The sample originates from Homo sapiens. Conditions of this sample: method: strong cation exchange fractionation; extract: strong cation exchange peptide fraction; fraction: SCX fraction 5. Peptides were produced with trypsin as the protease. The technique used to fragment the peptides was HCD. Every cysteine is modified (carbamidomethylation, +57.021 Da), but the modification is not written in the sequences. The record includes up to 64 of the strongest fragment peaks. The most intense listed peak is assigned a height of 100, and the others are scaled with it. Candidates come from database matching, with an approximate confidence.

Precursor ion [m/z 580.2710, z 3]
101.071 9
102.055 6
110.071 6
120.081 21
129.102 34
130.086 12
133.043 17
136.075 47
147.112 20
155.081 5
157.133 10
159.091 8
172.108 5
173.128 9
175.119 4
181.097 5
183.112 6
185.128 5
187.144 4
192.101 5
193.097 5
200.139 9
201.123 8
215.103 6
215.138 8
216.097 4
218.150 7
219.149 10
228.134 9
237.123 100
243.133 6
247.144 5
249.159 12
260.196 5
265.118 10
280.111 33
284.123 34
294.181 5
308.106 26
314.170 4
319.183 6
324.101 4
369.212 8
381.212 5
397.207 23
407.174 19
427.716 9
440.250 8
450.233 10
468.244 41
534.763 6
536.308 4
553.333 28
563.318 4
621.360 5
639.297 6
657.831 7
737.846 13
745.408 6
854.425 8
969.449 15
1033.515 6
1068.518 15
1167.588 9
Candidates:
- TYCFVVDSKEEYAK, 99%
Monoisotopic mass: 1737.7920 Da | Mass error: -0.5 ppm | Cleavages seen: 10 of 13 | Organism: Homo sapiens | Measured neutral mass: 1737.791 Da | Stretches of unproven order: T1-Y2, S8-K9
Peak identities:
102.06	imm E
120.08	imm F
129.10	y(1)-H2O
130.09	y(1)-NH3
133.04	imm C(cam)
136.08	imm Y
147.11	y(1)
200.14	y(2)-H2O
201.12	y(2)-NH3
218.15	y(2)
237.12	a(2)
265.12	b(2)
314.17	int. VVD
381.21	y(3)
407.17	int. CFV
427.72	y(7)++
534.76	y(9)++
639.30	y(5)
657.83	y(11)++
737.85	y(12)++
854.43	y(7)
969.45	y(8)
1068.52	y(9)
1167.59	y(10)